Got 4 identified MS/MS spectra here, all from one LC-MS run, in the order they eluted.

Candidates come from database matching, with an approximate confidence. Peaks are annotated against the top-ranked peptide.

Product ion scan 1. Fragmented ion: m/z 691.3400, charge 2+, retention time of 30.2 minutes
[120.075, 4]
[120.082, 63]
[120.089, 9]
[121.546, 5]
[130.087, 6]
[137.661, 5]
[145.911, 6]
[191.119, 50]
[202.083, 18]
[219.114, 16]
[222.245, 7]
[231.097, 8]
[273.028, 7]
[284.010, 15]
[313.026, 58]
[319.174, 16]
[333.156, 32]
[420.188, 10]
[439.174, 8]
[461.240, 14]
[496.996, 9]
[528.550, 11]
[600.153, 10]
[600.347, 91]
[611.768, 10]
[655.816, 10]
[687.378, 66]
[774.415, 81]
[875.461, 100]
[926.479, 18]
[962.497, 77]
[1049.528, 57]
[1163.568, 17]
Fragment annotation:
- y3, 319.174
- y6, 600.347
- y7, 687.378
- y8, 774.415
- y9, 875.461
- y10, 962.497
- y11, 1049.528
- y12, 1163.568
- b2, 219.114
- b3, 333.156
- b4, 420.188
- a2, 191.119
- NS internal, 202.083
- Imm-F, 120.082
Sequence: FANSSTSSPALGSR 0.99
Formula: C57H92N18O22
Precursor mass error: +1.5 ppm
Matched intensity: 76%
From protein: ATPase PAAT (PAAT, Q9H8K7)
Measured neutral mass: 1380.665 Da

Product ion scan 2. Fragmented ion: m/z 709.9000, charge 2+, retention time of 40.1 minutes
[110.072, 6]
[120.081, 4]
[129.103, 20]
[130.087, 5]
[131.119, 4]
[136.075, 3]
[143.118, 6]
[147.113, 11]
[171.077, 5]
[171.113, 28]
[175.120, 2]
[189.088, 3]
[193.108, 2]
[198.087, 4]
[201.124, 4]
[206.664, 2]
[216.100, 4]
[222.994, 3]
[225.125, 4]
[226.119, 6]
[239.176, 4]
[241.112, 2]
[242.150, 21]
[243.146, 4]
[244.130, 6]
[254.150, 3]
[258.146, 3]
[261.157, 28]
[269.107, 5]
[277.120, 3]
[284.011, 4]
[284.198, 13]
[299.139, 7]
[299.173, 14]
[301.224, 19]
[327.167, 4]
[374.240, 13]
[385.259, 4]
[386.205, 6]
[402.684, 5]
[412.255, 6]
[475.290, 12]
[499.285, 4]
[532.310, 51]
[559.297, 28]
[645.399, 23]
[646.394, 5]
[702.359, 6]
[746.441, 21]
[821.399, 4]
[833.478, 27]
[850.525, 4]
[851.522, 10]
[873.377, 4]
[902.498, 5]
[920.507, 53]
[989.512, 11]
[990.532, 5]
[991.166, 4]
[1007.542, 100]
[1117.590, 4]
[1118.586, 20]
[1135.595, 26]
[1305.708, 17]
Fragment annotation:
- y1, 147.113
- y2, 261.157
- y3, 374.240
- y4, 475.290
- y5, 532.310
- y6, 645.399
- y7, 746.441
- y8, 833.478
- y9, 920.507
- y10, 1007.542
- y11, 1135.595
- y13, 1305.708
- b2, 171.113
- b3, 284.198
- b4, 412.255
- b5, 499.285
- y1-H2O, 129.103
- y1-NH3, 130.087
- y2-H2O, 243.146
- y2-NH3, 244.130
- y9-H2O, 902.498
- y11-H2O, 1117.590
- y11-NH3, 1118.586
- y11-H2O^2, 559.297
- a2, 143.118
- ST-H2O internal, 171.077
- ST internal, 189.088
- QS-H2O internal, 198.087
- QS internal, 216.100
- LQ internal, 242.150
- GLQ internal, 299.173
- GLQS internal, 386.205
Sequence: IGLQSSSTLGTLNK 0.99
Formula: C60H107N17O22
Precursor mass error: +5.5 ppm
Matched intensity: 79%
From protein: ATPase PAAT (PAAT, Q9H8K7)
Measured neutral mass: 1417.785 Da

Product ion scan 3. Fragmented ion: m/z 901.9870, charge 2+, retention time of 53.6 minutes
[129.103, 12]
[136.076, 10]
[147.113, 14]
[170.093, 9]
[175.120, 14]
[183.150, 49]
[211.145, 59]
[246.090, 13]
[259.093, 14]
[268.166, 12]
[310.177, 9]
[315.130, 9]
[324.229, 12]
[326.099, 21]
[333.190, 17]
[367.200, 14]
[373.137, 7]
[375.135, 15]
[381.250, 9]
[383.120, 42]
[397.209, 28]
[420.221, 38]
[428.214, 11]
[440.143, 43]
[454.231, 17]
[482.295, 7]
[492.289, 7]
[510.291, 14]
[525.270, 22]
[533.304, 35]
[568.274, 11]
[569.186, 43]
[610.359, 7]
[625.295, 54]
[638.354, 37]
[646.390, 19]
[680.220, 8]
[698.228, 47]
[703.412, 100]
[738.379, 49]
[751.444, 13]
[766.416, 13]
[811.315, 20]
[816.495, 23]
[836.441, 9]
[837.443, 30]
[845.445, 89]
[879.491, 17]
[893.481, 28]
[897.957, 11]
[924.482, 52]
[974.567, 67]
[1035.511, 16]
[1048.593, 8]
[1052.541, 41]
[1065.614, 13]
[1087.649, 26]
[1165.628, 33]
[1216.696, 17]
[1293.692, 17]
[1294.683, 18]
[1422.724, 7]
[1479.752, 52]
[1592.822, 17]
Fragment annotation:
- y1, 147.113
- y2, 310.177
- y3, 367.200
- y4, 454.231
- y5, 568.274
- y6, 625.295
- y7, 738.379
- y8, 837.443
- y9, 924.482
- y10, 1052.541
- y11, 1165.628
- y12, 1293.692
- y13, 1422.724
- y14, 1479.752
- y15, 1592.822
- y16^2, 845.445
- b2, 211.145
- b3, 324.229
- b4, 381.250
- b5, 510.291
- b6, 638.354
- b7, 751.444
- b8, 879.491
- y1-H2O, 129.103
- y10-NH3, 1035.511
- y16-H2O^2, 836.441
- b5-H2O, 492.289
- a2, 183.150
- a5, 482.295
- a6, 610.359
- parent-NH3^2, 893.481
- PIG internal, 268.166
- GEQ internal, 315.130
- PIGE internal, 397.209
- IGEQ internal, 428.214
- PIGEQ internal, 525.270
- Imm-Y, 136.076
Sequence: IPIGEQLQSVLGNSGYK 0.99
Formula: C80H131N21O26
Precursor mass error: +1.1 ppm
Matched intensity: 56%
From protein: ATPase PAAT (PAAT, Q9H8K7)
Measured neutral mass: 1801.959 Da

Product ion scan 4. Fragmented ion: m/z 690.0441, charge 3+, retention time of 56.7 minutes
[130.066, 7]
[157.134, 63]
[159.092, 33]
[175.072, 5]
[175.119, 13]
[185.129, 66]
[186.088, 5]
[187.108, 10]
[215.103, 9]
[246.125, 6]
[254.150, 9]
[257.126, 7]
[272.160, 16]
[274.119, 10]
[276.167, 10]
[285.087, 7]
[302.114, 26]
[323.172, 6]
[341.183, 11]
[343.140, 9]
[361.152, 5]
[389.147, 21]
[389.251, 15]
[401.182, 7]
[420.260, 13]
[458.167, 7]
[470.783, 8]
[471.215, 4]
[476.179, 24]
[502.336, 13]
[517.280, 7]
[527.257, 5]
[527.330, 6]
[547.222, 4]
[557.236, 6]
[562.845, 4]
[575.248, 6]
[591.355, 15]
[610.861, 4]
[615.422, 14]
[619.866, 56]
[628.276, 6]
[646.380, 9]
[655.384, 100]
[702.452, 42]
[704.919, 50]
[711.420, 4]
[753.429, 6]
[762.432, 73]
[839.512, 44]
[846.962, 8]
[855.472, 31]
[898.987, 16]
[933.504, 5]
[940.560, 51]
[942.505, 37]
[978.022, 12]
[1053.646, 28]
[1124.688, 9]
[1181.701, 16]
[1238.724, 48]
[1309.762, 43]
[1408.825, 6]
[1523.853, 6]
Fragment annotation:
- y1, 175.119
- y2, 276.167
- y3, 389.251
- y4, 502.336
- y5, 615.422
- y6, 702.452
- y7, 839.512
- y7^2, 420.260
- y8, 940.560
- y8^2, 470.783
- y9, 1053.646
- y9^2, 527.330
- y10, 1124.688
- y10^2, 562.845
- y11, 1181.701
- y11^2, 591.355
- y12, 1238.724
- y12^2, 619.866
- y13, 1309.762
- y13^2, 655.384
- y14, 1408.825
- y14^2, 704.919
- y15, 1523.853
- y15^2, 762.432
- y16^2, 855.472
- y17^2, 898.987
- y18^2, 942.505
- y19^2, 978.022
- b2, 185.129
- b3, 272.160
- y12-H2O^2, 610.861
- y13-H2O^2, 646.380
- y15-H2O^2, 753.429
- y16-NH3^2, 846.962
- y18-H2O^2, 933.504
- b3-H2O, 254.150
- b4-H2O, 341.183
- b5-H2O, 527.257
- a2, 157.134
- SS internal, 175.072
- AGG internal, 186.088
- DV-CO internal, 187.108
- DV internal, 215.103
- SW-CO internal, 246.125
- AGGA internal, 257.126
- SW internal, 274.119
- WD internal, 302.114
- SSW-H2O internal, 343.140
- SSW internal, 361.152
- SWD internal, 389.147
- WDV internal, 401.182
- SSWD internal, 476.179
- Imm-W, 159.092
Sequence: LASSWDVAGGALTHSLLLTR 0.99
Formula: C92H150N26O28
Precursor mass error: -0.4 ppm
Matched intensity: 95%
From protein: ATPase PAAT (PAAT, Q9H8K7)
Measured neutral mass: 2067.110 Da

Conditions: Sample from Homo sapiens. Fragmentation method: HCD.